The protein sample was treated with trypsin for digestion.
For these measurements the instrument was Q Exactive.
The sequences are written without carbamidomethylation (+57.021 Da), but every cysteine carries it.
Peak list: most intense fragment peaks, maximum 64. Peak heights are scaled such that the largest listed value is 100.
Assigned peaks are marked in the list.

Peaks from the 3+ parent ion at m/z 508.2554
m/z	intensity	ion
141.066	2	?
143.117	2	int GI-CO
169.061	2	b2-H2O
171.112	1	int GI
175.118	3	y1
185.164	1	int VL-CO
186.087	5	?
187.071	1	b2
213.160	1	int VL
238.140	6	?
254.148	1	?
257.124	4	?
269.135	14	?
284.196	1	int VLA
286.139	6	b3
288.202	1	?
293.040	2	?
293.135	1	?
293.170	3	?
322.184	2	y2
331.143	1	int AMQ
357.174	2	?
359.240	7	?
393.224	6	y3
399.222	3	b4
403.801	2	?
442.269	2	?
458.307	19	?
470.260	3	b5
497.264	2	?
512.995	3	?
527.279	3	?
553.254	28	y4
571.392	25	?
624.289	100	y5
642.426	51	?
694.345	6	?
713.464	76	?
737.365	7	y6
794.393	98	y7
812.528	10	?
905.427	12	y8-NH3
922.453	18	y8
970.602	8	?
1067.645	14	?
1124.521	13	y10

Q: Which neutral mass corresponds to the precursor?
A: Taking the proton mass 1.00728 off the m/z and then multiplying by 3 gives 1521.744 Da.

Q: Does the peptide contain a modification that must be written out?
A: No, nothing to report.

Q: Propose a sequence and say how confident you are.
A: ADVLAMQGIACAFR [0.99]
Likely interfering peptide: GQAVTPSAVAAIVALR (3+), giving b2 186.087, b3 257.124, y2 288.202, y3 359.240, y4 458.307, y5 571.392, y6 642.426, y7 713.464, y8 812.528, y10 970.602, y11 1067.645